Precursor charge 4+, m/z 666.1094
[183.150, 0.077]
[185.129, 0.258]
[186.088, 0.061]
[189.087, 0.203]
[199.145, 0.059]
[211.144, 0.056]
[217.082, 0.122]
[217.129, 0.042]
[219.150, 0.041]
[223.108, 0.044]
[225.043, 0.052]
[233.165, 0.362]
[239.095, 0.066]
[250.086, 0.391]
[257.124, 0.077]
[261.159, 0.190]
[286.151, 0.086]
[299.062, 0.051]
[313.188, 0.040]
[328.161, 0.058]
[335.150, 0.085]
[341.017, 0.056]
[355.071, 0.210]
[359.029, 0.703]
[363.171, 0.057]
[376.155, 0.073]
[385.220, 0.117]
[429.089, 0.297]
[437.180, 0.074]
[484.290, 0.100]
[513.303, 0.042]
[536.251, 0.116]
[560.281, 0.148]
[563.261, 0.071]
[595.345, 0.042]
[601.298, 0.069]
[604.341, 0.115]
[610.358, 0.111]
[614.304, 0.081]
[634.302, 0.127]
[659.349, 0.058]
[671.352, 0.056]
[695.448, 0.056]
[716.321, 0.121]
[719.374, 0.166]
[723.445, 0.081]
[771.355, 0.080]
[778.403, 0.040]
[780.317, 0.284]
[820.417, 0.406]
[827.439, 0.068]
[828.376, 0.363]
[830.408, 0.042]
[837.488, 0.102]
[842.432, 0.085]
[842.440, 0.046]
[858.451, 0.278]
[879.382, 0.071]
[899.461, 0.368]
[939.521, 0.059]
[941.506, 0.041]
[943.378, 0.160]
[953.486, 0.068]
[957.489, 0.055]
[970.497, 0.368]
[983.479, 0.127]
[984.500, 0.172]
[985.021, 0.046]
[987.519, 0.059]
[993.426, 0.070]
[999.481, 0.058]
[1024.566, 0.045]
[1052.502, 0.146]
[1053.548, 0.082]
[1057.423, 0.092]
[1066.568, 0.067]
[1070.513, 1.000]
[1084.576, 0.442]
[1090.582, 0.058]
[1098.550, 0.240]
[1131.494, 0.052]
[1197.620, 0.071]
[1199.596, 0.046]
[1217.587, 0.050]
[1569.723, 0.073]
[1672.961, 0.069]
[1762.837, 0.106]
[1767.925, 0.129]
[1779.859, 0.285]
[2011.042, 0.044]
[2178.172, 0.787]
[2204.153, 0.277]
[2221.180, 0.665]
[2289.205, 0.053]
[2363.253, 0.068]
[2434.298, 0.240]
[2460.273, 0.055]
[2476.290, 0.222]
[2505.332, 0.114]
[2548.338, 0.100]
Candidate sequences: unidentified
Observed mass: 2660.408 Da

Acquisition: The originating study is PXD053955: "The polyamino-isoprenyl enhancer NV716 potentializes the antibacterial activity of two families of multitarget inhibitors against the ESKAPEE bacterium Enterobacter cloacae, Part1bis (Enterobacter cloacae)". The biological material was derived from Enterobacter cloacae. Experimental condition: strain: ATCC 23355; material: cell lysate; extract: streptavidin enrichment of click-labelled proteins. Proteins were subjected to digestion with trypsin. These spectra were measured on Q Exactive Plus. These are deconvoluted peaks, so an ion of higher charge, the precursor included, can appear at its 1+ m/z.